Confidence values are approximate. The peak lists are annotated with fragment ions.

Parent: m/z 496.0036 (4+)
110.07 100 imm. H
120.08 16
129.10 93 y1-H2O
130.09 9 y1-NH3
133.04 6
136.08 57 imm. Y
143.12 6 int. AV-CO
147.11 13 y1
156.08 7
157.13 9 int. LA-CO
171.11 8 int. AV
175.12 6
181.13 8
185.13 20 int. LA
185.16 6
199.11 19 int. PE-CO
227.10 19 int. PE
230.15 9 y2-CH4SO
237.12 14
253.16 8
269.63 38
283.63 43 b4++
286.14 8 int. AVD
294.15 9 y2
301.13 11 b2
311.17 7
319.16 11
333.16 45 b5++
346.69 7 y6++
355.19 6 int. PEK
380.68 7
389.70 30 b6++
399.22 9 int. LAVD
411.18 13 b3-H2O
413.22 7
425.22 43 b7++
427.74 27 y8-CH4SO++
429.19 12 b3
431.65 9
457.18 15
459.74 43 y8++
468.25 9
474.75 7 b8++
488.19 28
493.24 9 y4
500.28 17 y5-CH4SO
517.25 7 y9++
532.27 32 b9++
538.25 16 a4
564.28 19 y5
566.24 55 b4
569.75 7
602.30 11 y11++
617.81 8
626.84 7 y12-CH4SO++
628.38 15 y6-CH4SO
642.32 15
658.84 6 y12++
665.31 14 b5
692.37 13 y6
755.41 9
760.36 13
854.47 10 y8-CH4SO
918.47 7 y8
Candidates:
* HYQHVLAVDPEKAAQM[Oxidation]K: 99%
Molecular formula: C87H137N25O26S
Mass error: -1.7 ppm
Intensity explained: 78%
Bond coverage: 13 of 16
Protein match: Amyloid beta precursor like protein 2 (APLP2, Q06481)
Protein's organism: Homo sapiens

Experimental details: The sample originates from Homo sapiens. Fragmentation: HCD.